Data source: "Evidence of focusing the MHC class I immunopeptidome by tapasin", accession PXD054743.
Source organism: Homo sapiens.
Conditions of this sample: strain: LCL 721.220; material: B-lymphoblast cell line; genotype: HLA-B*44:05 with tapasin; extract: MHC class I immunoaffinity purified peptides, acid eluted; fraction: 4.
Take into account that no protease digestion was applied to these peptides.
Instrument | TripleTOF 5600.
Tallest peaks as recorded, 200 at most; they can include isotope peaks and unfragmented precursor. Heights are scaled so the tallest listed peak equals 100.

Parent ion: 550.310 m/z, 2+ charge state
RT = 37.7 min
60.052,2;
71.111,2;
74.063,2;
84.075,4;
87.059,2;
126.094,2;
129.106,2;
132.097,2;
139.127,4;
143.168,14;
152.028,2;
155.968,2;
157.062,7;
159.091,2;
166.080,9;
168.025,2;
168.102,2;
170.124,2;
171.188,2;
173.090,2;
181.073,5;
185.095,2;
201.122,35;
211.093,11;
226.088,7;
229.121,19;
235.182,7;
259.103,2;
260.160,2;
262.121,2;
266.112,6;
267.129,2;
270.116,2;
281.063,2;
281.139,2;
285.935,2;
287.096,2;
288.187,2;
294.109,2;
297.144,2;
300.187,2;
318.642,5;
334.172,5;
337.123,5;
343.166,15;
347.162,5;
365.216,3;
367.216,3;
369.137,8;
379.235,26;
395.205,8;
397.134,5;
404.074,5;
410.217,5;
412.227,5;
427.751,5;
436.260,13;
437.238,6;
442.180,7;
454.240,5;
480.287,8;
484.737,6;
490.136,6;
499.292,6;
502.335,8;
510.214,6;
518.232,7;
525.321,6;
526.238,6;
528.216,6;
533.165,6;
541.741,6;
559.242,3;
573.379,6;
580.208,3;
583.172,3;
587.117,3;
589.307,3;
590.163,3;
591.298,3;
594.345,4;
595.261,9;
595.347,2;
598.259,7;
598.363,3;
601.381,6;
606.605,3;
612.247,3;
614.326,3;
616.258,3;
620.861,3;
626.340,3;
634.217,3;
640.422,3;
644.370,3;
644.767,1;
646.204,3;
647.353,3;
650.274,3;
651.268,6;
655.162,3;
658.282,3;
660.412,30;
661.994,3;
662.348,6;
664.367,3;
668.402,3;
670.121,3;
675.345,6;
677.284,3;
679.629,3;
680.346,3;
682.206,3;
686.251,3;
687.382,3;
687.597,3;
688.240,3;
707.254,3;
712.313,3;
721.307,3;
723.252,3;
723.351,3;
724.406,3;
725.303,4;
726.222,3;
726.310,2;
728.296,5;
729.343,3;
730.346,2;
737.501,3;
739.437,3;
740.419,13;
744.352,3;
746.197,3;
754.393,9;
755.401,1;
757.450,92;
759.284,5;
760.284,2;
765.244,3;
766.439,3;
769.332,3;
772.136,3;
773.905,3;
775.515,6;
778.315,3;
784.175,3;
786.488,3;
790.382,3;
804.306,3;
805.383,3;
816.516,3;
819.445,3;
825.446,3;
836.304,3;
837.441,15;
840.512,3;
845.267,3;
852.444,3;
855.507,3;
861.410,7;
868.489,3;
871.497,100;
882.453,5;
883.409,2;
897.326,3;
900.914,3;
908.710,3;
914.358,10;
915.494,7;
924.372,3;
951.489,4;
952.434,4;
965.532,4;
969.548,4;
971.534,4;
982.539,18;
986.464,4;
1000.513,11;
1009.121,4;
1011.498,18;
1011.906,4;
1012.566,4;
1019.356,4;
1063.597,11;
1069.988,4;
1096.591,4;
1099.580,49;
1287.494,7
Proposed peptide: VENPSARITI
ID confidence: 0.99
Modified residues: none
Molecular formula: C47H82N14O16
Monoisotopic mass: 1098.6033 Da
Matched intensity: 26%
Source protein: Serine/threonine-protein kinase Chk1 (CHEK1, O14757)
Protein's organism: Homo sapiens
Precursor neutral mass: 1098.605 Da
Fragment matches: 185.095 internal PS, 201.122 a2, 229.121 b2, 343.166 b3, 379.235 y7++, 427.751 y8-NH3++, 436.260 y8++, 502.335 y4, 525.321 internal PSARI, 573.379 y5, 660.412 y6, 754.393 b7, 755.401 b7 isotope, 871.497 y8, 951.489 b9-NH3, 982.539 y9-H2O